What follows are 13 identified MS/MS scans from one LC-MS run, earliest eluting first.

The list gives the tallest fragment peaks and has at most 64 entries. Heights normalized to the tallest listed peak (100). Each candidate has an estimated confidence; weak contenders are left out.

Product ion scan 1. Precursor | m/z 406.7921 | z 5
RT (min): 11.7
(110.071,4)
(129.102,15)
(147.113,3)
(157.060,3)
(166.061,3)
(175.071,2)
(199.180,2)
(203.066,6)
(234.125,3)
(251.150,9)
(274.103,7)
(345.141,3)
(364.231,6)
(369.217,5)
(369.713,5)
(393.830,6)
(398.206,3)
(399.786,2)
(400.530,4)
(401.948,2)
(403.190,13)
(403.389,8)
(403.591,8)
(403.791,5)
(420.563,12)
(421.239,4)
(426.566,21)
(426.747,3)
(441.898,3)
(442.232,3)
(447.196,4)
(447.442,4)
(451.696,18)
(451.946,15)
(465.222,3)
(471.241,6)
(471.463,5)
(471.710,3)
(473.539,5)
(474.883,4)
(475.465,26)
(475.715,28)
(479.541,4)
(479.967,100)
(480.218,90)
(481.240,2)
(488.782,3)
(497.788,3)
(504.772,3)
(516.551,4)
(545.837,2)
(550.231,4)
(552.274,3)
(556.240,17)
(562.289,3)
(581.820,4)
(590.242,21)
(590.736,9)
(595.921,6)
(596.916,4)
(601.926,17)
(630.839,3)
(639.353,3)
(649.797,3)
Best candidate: IIHTEEKPDKC[Carbamidomethyl]EEC[Carbamidomethyl]NK
Posterior probability: 90%
Precursor mass error: -0.2 ppm; Backbone bonds with an ion: 6 of 15; Order not shown by the fragments: T4-E5, E6-K7, P8-E12, E13-N15
Peak assignments: 147.113 (y1 +K), 550.231 (y4 +EC[Carbamidomethyl]N), 590.242 (y9(2+)), 393.830 (y9(3+)), 479.541 (y11(3+) +EK), 556.240 (y13(3+) +TE), 601.926 (y14(3+) +H), 364.231 (b3 +IIH), 129.102 (y1-H2O), 199.180 (a2), 403.190 (p-H2O(5+)), 403.389 (p-NH3(5+)), 110.071 (imm(H)), 403.591 (p-NH3(5+) 13C), 403.791 (p-NH3(5+) 13C2)

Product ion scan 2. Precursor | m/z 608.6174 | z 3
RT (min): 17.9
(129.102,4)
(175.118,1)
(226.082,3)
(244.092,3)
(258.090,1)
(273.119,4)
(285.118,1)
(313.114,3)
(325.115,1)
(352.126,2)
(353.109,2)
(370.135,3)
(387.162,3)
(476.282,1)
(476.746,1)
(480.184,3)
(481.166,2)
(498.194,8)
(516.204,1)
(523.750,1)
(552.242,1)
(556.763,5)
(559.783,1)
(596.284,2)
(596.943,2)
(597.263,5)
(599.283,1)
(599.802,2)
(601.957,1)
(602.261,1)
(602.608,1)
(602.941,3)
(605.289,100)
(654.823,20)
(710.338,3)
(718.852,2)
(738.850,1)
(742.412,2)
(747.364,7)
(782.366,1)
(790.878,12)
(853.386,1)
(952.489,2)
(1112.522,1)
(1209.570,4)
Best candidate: ENSGQVPC[Carbamidomethyl]SC[Carbamidomethyl]TKSTLR
Posterior probability: 99%
Precursor mass error: +0.1 ppm; Backbone bonds with an ion: 9 of 15; Order not shown by the fragments: E1-N2, S9-K12, S13-L15
Peak assignments: 175.118 (y1 +R), 476.282 (y4 +STL), 952.489 (y8), 476.746 (y8(2+)), 1112.522 (y9 +C[Carbamidomethyl]), 556.763 (y9(2+)), 1209.570 (y10 +P), 605.289 (y10(2+)), 654.823 (y11(2+) +V), 718.852 (y12(2+) +Q), 747.364 (y13(2+) +G), 790.878 (y14(2+) +S), 244.092 (b2 +EN), 516.204 (b5 +SGQ), 596.284 (y10-H2O(2+)), 710.338 (y12-NH3(2+)), 738.850 (y13-NH3(2+)), 782.366 (y14-NH3(2+)), 226.082 (b2-H2O), 313.114 (b3-H2O), 370.135 (b4-H2O), 498.194 (b5-H2O), 597.263 (b6-H2O), 602.608 (p-H2O(3+)), 602.941 (p-NH3(3+)), 258.090 (internal-PC[Carbamidomethyl]), 273.119 (internal-SGQ), 387.162 (internal-NSGQ)

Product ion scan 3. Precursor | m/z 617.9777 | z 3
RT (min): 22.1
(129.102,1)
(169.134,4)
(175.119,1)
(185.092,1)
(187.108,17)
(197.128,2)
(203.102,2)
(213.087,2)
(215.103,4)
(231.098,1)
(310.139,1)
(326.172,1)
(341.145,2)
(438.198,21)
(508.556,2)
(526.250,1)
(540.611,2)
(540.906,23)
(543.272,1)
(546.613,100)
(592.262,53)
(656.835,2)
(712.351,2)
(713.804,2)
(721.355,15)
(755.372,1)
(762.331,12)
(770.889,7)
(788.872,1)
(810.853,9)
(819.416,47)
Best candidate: DVPVEQVTHADREQTK
Posterior probability: 90%
Precursor mass error: -0.5 ppm; Backbone bonds with an ion: 5 of 15; Order not shown by the fragments: D1-V2, Q6-V7, T8-K16
Peak assignments: 543.272 (y9(2+)), 656.835 (y11(2+) +QV), 721.355 (y12(2+) +E), 770.889 (y13(2+) +V), 819.416 (y14(2+) +P), 546.613 (y14(3+)), 215.103 (b2 +DV), 129.102 (y1-H2O), 712.351 (y12-H2O(2+)), 187.108 (a2), 326.172 (internal-PVE)

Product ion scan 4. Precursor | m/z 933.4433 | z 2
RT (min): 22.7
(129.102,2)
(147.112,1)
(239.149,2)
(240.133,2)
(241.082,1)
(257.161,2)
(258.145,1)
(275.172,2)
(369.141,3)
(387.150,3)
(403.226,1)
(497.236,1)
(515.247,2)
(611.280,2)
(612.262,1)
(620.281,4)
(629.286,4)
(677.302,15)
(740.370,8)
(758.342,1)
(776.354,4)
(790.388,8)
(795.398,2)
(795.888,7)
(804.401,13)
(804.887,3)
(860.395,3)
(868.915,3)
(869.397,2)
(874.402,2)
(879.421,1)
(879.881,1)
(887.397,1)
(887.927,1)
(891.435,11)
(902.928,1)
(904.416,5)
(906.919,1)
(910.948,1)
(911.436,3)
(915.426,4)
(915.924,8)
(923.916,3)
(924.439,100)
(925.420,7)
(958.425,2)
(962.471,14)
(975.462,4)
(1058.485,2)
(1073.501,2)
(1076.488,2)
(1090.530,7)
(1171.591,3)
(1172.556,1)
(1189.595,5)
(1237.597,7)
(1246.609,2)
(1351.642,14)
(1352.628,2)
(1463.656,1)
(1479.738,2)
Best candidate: EEQKNFQATLGGC[Carbamidomethyl]QQK
Posterior probability: 99%
Precursor mass error: -0.9 ppm; Backbone bonds with an ion: 14 of 15; Order not shown by the fragments: G12-C13
Peak assignments: 147.112 (y1 +K), 275.172 (y2 +Q), 403.226 (y3 +Q), 620.281 (y5 +GC[Carbamidomethyl]), 677.302 (y6 +G), 790.388 (y7 +L), 891.435 (y8 +T), 962.471 (y9 +A), 1090.530 (y10 +Q), 1237.597 (y11 +F), 1351.642 (y12 +N), 1479.738 (y13 +K), 740.370 (y13(2+)), 804.401 (y14(2+) +Q), 868.915 (y15(2+) +E), 387.150 (b3 +EEQ), 515.247 (b4 +K), 629.286 (b5 +N), 776.354 (b6 +F), 904.416 (b7 +Q), 1246.609 (b11), 1463.656 (b13 +GC[Carbamidomethyl]), 860.395 (b15(2+) +QQ), 129.102 (y1-H2O), 257.161 (y2-H2O), 258.145 (y2-NH3), 874.402 (y8-NH3), 1073.501 (y10-NH3), 795.398 (y14-H2O(2+)), 795.888 (y14-NH3(2+)), 241.082 (b2-H2O), 369.141 (b3-H2O), 497.236 (b4-H2O), 611.280 (b5-H2O), 612.262 (b5-NH3), 758.342 (b6-H2O), 887.397 (b7-NH3), 958.425 (b8-NH3), 1058.485 (b9-H2O), 1172.556 (b10-NH3), 924.439 (p-H2O(2+))

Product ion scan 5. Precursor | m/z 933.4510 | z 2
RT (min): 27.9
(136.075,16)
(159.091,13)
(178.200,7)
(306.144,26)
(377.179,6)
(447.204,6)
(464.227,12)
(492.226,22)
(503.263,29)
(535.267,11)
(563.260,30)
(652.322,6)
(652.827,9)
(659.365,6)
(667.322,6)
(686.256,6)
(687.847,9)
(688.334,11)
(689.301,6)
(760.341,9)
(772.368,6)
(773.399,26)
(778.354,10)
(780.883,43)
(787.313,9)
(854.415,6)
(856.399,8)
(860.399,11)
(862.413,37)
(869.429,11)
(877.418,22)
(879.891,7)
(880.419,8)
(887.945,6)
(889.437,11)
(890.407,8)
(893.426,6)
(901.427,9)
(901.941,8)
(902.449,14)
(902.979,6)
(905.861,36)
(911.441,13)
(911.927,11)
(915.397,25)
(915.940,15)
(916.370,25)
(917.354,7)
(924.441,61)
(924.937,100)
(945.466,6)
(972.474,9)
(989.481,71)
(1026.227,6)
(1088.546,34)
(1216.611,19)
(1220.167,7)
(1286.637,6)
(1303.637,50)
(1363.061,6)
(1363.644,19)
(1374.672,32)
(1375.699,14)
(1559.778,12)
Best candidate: AAYWASQVSENRPVC[Carbamidomethyl]K
Posterior probability: 99%
Precursor mass error: -0.8 ppm; Backbone bonds with an ion: 12 of 15; Order not shown by the fragments: P13-C15
Peak assignments: 503.263 (y4), 659.365 (y5 +R), 773.399 (y6 +N), 902.449 (y7 +E), 989.481 (y8 +S), 1088.546 (y9 +V), 1216.611 (y10 +Q), 1303.637 (y11 +S), 652.322 (y11(2+)), 1374.672 (y12 +A), 687.847 (y12(2+)), 780.883 (y13(2+) +W), 862.413 (y14(2+) +Y), 306.144 (b3 +AAY), 492.226 (b4 +W), 563.260 (b5 +A), 778.354 (b7 +SQ), 877.418 (b8 +V), 1363.644 (b12), 860.399 (b15(2+) +PVC[Carbamidomethyl]), 772.368 (y13-NH3(2+)), 760.341 (b7-H2O), 464.227 (a4), 535.267 (a5), 924.441 (p-H2O(2+)), 924.937 (p-NH3(2+)), 136.075 (imm(Y)), 159.091 (imm(W)), 652.827 (y11(2+) 13C)

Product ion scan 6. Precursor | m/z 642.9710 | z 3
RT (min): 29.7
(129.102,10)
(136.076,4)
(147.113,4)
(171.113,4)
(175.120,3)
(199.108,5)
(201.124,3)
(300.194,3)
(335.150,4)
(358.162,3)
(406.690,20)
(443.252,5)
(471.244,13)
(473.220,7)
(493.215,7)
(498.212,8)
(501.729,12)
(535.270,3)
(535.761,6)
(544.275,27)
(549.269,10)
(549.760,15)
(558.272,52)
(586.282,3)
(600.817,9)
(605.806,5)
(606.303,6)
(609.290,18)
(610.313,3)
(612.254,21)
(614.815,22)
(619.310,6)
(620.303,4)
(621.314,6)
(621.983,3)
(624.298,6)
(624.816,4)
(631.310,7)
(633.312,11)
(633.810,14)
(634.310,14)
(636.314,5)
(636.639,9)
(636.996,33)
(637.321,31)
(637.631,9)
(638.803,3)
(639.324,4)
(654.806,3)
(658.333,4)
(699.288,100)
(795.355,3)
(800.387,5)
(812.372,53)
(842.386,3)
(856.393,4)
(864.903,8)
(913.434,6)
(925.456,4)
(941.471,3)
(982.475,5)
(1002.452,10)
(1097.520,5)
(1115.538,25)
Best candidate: TPEKYPNDGLISNYC[Carbamidomethyl]R
Posterior probability: 99%
Precursor mass error: -1.6 ppm; Backbone bonds with an ion: 12 of 15; Order not shown by the fragments: K4-Y5, P6-D8
Peak assignments: 175.120 (y1 +R), 335.150 (y2 +C[Carbamidomethyl]), 498.212 (y3 +Y), 612.254 (y4 +N), 699.288 (y5 +S), 812.372 (y6 +I), 406.690 (y6(2+)), 925.456 (y7 +L), 982.475 (y8 +G), 654.806 (y11(2+) +PND), 800.387 (y13(2+) +KY), 864.903 (y14(2+) +E), 913.434 (y15(2+) +P), 609.290 (y15(3+)), 199.108 (b2 +TP), 619.310 (b5 +EKY), 473.220 (b8(2+) +PND), 1002.452 (b9 +G), 501.729 (b9(2+)), 1115.538 (b10 +L), 558.272 (b10(2+)), 614.815 (b11(2+) +I), 658.333 (b12(2+) +S), 856.393 (y14-NH3(2+)), 493.215 (b9-NH3(2+)), 549.269 (b10-H2O(2+)), 549.760 (b10-NH3(2+)), 605.806 (b11-H2O(2+)), 606.303 (b11-NH3(2+)), 171.113 (a2), 201.124 (internal-IS), 136.076 (imm(Y))

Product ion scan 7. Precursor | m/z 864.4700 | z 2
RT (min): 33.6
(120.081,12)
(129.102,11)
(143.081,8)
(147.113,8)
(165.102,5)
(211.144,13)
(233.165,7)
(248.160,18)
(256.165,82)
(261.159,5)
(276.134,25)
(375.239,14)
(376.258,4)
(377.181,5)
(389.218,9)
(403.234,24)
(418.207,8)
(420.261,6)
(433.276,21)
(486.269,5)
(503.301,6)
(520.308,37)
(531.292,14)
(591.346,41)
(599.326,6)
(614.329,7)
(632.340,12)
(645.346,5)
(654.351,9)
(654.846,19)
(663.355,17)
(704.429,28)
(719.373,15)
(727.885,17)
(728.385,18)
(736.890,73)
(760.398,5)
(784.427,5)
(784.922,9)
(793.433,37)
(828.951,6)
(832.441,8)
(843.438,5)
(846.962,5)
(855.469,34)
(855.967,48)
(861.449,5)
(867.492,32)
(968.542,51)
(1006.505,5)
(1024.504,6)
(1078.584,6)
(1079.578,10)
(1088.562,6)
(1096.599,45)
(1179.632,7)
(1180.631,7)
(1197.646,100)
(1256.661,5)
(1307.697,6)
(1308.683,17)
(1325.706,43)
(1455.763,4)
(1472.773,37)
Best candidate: AAIFQTQTYLASGKTK
Posterior probability: 99%
Precursor mass error: +0.0 ppm; Backbone bonds with an ion: 15 of 15; Order not shown by the fragments: none
Peak assignments: 147.113 (y1 +K), 248.160 (y2 +T), 376.258 (y3 +K), 433.276 (y4 +G), 520.308 (y5 +S), 591.346 (y6 +A), 704.429 (y7 +L), 867.492 (y8 +Y), 968.542 (y9 +T), 1096.599 (y10 +Q), 1197.646 (y11 +T), 599.326 (y11(2+)), 1325.706 (y12 +Q), 663.355 (y12(2+)), 1472.773 (y13 +F), 736.890 (y13(2+)), 793.433 (y14(2+) +I), 828.951 (y15(2+) +A), 143.081 (b2 +AA), 256.165 (b3 +I), 403.234 (b4 +F), 531.292 (b5 +Q), 632.340 (b6 +T), 760.398 (b7 +Q), 861.449 (b8 +T), 1024.504 (b9 +Y), 129.102 (y1-H2O), 1078.584 (y10-H2O), 1079.578 (y10-NH3), 1179.632 (y11-H2O), 1307.697 (y12-H2O), 1308.683 (y12-NH3), 654.351 (y12-H2O(2+)), 654.846 (y12-NH3(2+)), 727.885 (y13-H2O(2+)), 784.427 (y14-H2O(2+)), 784.922 (y14-NH3(2+)), 614.329 (b6-H2O), 843.438 (b8-H2O), 1006.505 (b9-H2O), 375.239 (a4), 503.301 (a5), 855.469 (p-H2O(2+)), 233.165 (internal-IF-CO), 261.159 (internal-IF), 276.134 (internal-FQ), 377.181 (internal-FQT), 389.218 (internal-IFQ), 120.081 (imm(F)), 728.385 (y13-H2O(2+) 13C), 855.967 (p-H2O(2+) 13C), 1180.631 (y11-H2O 13C)

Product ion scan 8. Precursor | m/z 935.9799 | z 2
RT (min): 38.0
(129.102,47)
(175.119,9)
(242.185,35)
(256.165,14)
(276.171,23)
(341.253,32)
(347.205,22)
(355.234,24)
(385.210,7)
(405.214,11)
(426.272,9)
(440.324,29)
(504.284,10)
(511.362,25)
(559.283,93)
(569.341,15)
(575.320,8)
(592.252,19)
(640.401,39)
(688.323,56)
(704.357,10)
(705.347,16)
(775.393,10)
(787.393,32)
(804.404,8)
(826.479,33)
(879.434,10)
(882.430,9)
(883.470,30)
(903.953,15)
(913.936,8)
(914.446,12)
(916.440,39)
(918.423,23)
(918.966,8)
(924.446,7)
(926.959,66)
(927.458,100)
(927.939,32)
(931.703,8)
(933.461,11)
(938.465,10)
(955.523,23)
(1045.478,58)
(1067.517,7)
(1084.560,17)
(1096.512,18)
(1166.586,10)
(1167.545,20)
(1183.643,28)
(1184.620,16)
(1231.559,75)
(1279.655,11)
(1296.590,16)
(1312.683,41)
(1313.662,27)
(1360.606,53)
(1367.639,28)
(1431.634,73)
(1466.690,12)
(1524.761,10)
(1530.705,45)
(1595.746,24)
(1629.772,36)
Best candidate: LKVVAEWEEVEPDATR
Posterior probability: 99%
Precursor mass error: -1.1 ppm; Backbone bonds with an ion: 13 of 15; Order not shown by the fragments: P12-D13, A14-T15
Peak assignments: 175.119 (y1 +R), 347.205 (y3 +AT), 559.283 (y5 +PD), 688.323 (y6 +E), 787.393 (y7 +V), 916.440 (y8 +E), 1045.478 (y9 +E), 1231.559 (y10 +W), 1360.606 (y11 +E), 1431.634 (y12 +A), 1530.705 (y13 +V), 1629.772 (y14 +V), 879.434 (y15(2+) +K), 242.185 (b2 +LK), 341.253 (b3 +V), 440.324 (b4 +V), 511.362 (b5 +A), 640.401 (b6 +E), 826.479 (b7 +W), 955.523 (b8 +E), 1084.560 (b9 +E), 1183.643 (b10 +V), 1312.683 (b11 +E), 1524.761 (b13 +PD), 927.458 (p-NH3(2+))

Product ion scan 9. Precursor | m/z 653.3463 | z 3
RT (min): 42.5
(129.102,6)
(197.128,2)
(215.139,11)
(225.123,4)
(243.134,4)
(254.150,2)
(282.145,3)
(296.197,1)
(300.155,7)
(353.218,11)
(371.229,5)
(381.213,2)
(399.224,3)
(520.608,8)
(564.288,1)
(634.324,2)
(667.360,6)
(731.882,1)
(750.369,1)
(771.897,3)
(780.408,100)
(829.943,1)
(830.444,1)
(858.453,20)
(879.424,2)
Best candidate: EIGVPESRVQIWFQNR
Posterior probability: 90%
Precursor mass error: +0.0 ppm; Backbone bonds with an ion: 7 of 15; Order not shown by the fragments: E1-I2, S7-I11, F13-R16
Peak assignments: 564.288 (y4), 750.369 (y5 +W), 667.360 (y10(2+)), 731.882 (y11(2+) +E), 780.408 (y12(2+) +P), 829.943 (y13(2+) +V), 858.453 (y14(2+) +G), 243.134 (b2 +EI), 300.155 (b3 +G), 399.224 (b4 +V), 771.897 (y12-NH3(2+)), 225.123 (b2-H2O), 282.145 (b3-H2O), 381.213 (b4-H2O), 215.139 (a2), 371.229 (a4), 197.128 (internal-VP), 254.150 (internal-GVP), 830.444 (y13(2+) 13C)

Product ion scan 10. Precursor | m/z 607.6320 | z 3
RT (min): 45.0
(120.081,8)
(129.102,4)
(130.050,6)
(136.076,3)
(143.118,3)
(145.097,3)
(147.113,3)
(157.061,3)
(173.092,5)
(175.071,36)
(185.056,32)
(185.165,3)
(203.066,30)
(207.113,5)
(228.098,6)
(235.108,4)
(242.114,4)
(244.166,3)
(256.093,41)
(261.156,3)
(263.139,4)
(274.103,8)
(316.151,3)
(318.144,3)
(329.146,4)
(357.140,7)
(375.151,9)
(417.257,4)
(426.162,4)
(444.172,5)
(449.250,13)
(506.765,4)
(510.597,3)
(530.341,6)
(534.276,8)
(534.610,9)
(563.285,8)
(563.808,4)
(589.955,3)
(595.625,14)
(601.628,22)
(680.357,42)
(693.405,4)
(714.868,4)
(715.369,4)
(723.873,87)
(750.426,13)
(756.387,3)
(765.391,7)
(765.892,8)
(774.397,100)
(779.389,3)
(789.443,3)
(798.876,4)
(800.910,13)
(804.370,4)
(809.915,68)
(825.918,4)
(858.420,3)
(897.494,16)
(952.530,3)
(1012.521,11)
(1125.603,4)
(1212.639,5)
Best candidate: DSATSFSLDFGYLRNK
Posterior probability: 99%
Precursor mass error: +0.1 ppm; Backbone bonds with an ion: 14 of 15; Order not shown by the fragments: D1-S2
Peak assignments: 147.113 (y1 +K), 261.156 (y2 +N), 417.257 (y3 +R), 530.341 (y4 +L), 693.405 (y5 +Y), 750.426 (y6 +G), 897.494 (y7 +F), 449.250 (y7(2+)), 1012.521 (y8 +D), 506.765 (y8(2+)), 1125.603 (y9 +L), 1212.639 (y10 +S), 680.357 (y11(2+) +F), 723.873 (y12(2+) +S), 774.397 (y13(2+) +T), 809.915 (y14(2+) +A), 203.066 (b2 +DS), 274.103 (b3 +A), 375.151 (b4 +T), 129.102 (y1-H2O), 714.868 (y12-H2O(2+)), 765.391 (y13-H2O(2+)), 800.910 (y14-H2O(2+)), 185.056 (b2-H2O), 256.093 (b3-H2O), 357.140 (b4-H2O), 444.172 (b5-H2O), 175.071 (a2), 601.628 (p-H2O(3+)), 145.097 (internal-AT-CO), 173.092 (internal-AT), 207.113 (internal-SF-CO), 235.108 (internal-SF), 316.151 (internal-SLD), 120.081 (imm(F)), 136.076 (imm(Y)), 715.369 (y12-H2O(2+) 13C), 765.892 (y13-H2O(2+) 13C)

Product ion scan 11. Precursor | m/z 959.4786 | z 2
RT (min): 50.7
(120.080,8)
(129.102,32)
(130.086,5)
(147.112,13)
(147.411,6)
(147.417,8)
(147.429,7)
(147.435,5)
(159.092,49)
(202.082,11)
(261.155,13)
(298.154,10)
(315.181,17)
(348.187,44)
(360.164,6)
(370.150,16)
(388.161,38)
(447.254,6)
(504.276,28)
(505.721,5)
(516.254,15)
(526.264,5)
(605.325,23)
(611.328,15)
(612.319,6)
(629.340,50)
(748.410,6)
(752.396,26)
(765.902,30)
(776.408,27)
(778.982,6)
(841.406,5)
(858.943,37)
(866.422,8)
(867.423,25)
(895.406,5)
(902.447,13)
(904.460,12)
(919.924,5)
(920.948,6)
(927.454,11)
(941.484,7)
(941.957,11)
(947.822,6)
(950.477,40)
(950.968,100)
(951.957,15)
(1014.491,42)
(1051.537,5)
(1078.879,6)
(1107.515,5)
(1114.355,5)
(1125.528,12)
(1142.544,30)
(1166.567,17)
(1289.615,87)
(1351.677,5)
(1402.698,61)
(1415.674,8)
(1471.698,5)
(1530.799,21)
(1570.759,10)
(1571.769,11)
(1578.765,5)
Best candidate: NSWKLFQFDFTGVSNK
Posterior probability: 99%
Precursor mass error: +0.3 ppm; Backbone bonds with an ion: 15 of 15; Order not shown by the fragments: none
Peak assignments: 147.112 (y1 +K), 261.155 (y2 +N), 348.187 (y3 +S), 447.254 (y4 +V), 504.276 (y5 +G), 605.325 (y6 +T), 752.396 (y7 +F), 867.423 (y8 +D), 1014.491 (y9 +F), 1142.544 (y10 +Q), 1289.615 (y11 +F), 1402.698 (y12 +L), 1530.799 (y13 +K), 765.902 (y13(2+)), 858.943 (y14(2+) +W), 902.447 (y15(2+) +S), 202.082 (b2 +NS), 388.161 (b3 +W), 516.254 (b4 +K), 629.340 (b5 +L), 776.408 (b6 +F), 904.460 (b7 +Q), 1051.537 (b8 +F), 526.264 (b8(2+)), 1166.567 (b9 +D), 1471.698 (b12 +FTG), 1570.759 (b13 +V), 129.102 (y1-H2O), 130.086 (y1-NH3), 1125.528 (y10-NH3), 370.150 (b3-H2O), 611.328 (b5-H2O), 612.319 (b5-NH3), 360.164 (a3), 748.410 (a6), 950.477 (p-H2O(2+)), 950.968 (p-NH3(2+)), 315.181 (internal-WK), 120.080 (imm(F)), 159.092 (imm(W)), 1571.769 (b13 13C)

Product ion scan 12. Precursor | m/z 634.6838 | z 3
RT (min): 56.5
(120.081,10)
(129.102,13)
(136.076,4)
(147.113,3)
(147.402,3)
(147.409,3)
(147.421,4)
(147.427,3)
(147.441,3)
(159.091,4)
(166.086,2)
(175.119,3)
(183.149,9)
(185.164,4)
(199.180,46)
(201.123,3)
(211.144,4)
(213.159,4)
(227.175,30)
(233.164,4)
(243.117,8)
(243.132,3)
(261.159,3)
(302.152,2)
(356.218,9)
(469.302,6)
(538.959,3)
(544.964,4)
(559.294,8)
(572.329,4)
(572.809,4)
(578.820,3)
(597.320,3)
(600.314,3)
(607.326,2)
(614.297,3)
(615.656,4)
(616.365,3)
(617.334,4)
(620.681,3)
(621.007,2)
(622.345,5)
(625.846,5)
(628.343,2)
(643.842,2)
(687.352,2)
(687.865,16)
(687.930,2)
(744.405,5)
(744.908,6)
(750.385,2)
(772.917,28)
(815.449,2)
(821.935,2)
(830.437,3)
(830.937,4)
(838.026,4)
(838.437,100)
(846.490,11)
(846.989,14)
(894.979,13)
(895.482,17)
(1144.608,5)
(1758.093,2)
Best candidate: LLMGLMVSELKDHFLR
Posterior probability: 99%
Precursor mass error: +1.5 ppm; Backbone bonds with an ion: 11 of 15; Order not shown by the fragments: S8-L10, H13-L15
Peak assignments: 175.119 (y1 +R), 572.329 (y4 +HFL), 687.352 (y5 +D), 815.449 (y6 +K), 1144.608 (y9 +SEL), 572.809 (y9(2+)), 622.345 (y10(2+) +V), 687.865 (y11(2+) +M), 744.405 (y12(2+) +L), 772.917 (y13(2+) +G), 838.437 (y14(2+) +M), 559.294 (y14(3+)), 894.979 (y15(2+) +L), 227.175 (b2 +LL), 199.180 (a2), 233.164 (internal-FL-CO), 243.132 (internal-EL), 261.159 (internal-FL), 302.152 (internal-LMG), 120.081 (imm(F)), 744.908 (y12(2+) 13C), 895.482 (y15(2+) 13C)

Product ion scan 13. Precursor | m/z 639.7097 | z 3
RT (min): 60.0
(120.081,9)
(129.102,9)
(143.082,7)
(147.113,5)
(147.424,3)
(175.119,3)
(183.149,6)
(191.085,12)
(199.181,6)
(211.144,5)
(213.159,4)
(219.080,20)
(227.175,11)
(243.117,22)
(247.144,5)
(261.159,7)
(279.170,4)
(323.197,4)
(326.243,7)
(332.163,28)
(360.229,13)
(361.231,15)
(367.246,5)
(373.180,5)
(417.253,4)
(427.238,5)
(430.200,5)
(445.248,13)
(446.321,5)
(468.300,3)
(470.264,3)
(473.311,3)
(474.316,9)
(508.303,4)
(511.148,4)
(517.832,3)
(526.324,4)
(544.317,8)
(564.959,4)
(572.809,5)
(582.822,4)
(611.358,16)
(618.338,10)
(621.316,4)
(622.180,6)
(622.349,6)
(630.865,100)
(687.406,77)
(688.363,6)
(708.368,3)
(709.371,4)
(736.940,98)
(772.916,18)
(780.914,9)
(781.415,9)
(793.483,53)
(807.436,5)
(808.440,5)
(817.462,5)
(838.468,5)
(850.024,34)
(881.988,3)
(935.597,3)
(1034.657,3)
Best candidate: SMLLVLPFPFTLRNLR
Posterior probability: 90%
Precursor mass error: +0.1 ppm; Backbone bonds with an ion: 6 of 15; Order not shown by the fragments: S1-M2, P7-L15
Peak assignments: 175.119 (y1 +R), 630.865 (y10(2+)), 687.406 (y11(2+) +L), 736.940 (y12(2+) +V), 793.483 (y13(2+) +L), 850.024 (y14(2+) +L), 219.080 (b2 +SM), 332.163 (b3 +L), 445.248 (b4 +L), 544.317 (b5 +V), 622.349 (y10-NH3(2+)), 427.238 (b4-H2O), 191.085 (a2), 417.253 (a4), 183.149 (internal-LP-CO), 199.181 (internal-LL-CO), 211.144 (internal-LP), 213.159 (internal-LV), 227.175 (internal-LL), 326.243 (internal-LLV), 120.081 (imm(F))

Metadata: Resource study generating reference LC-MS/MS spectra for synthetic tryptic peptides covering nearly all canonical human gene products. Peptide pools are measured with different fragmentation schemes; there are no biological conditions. The sample: run type: standard. Acquired with HCD fragmentation. The peptides are synthetic standards.